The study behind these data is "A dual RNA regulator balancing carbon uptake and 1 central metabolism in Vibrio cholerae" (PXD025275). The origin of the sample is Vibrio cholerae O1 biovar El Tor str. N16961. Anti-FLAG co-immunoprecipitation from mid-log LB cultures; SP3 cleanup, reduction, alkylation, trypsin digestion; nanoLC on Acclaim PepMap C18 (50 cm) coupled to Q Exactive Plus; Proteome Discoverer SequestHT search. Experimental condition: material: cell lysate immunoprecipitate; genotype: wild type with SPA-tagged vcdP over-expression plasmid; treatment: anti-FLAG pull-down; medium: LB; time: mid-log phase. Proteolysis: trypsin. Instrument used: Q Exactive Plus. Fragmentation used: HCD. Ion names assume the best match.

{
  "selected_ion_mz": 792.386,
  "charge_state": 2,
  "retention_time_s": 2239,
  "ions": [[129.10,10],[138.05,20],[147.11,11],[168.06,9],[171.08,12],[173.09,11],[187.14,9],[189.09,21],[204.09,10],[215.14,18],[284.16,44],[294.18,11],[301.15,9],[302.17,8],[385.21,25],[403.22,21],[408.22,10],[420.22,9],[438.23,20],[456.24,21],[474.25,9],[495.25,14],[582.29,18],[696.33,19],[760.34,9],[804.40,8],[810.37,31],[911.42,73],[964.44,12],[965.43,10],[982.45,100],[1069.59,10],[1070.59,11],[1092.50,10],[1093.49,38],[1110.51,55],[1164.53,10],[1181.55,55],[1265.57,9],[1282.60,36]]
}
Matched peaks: 147.11 y1 +K, 294.18 y2 +F, 408.22 y3 +N, 495.25 y4 +S, 582.29 y5 +S, 696.33 y6 +N, 810.37 y7 +N, 911.42 y8 +T, 982.45 y9 +A, 1110.51 y10 +Q, 1181.55 y11 +A, 1282.60 y12 +T, 189.09 b2 +ST, 302.17 b3 +L, 403.22 b4 +T, 474.25 b5 +A, 129.10 y1-H2O, 964.44 y9-H2O, 965.43 y9-NH3, 1092.50 y10-H2O, 1093.49 y10-NH3, 1164.53 y11-NH3, 1265.57 y12-NH3, 171.08 b2-H2O, 284.16 b3-H2O, 385.21 b4-H2O, 456.24 b5-H2O, 173.09 TA internal, 187.14 TL-CO internal, 215.14 TL internal, 301.15 TAQ internal
Call: STLTAQATNNSSNFK (very high)
PTMs: none
Formula: C65H106N20O26
Theoretical neutral mass: 1582.7587 Da
Explained intensity: 87%
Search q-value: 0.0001
Species: Vibrio cholerae
Observed mass: 1582.757 Da